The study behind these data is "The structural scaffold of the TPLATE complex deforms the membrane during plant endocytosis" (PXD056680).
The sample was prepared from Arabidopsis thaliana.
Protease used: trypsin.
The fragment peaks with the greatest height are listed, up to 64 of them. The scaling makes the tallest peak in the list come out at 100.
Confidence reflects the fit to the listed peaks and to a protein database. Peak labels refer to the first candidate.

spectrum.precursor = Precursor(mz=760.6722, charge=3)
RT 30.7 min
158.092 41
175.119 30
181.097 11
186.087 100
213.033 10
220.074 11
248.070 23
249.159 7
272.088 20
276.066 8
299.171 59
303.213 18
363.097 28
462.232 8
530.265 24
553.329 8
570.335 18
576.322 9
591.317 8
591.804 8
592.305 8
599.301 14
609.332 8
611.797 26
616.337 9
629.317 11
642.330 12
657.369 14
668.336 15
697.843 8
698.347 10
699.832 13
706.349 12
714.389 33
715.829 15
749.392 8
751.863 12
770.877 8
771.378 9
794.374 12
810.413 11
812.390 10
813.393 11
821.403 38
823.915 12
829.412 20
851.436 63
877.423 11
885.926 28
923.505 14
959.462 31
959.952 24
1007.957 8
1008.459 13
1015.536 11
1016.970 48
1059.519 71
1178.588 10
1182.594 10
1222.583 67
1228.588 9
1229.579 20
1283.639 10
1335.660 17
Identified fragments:
1016.97	y16^2+
158.09	y1-NH3
821.40	y13^2+
959.46	y15^2+
175.12	y1
363.10	b3
885.93	y14^2+
248.07	b2
303.21	y2
923.51	y7
1008.46	y16-NH3^2+
642.33	y10^2+
220.07	a2
810.41	y6
1182.59	y9
812.39	y13-H2O^2+
1283.64	y10
698.35	y11-NH3^2+ iso1
771.38	y12^2+ iso1
616.34	y5
592.31	y9^2+ iso1
770.88	y12^2+
1007.96	y16-H2O^2+
591.80	y9^2+
697.84	y11-NH3^2+
Sequences that fit: {"SC(cam)DFETEQTC(cam)VLH(cam)SPEKR": 0.90}
Modifications: carbamidomethylation on C2, carbamidomethylation on C10 and carbamidomethylation on H13
Mass error: +0.0 ppm
Measured neutral mass: 2278.995 Da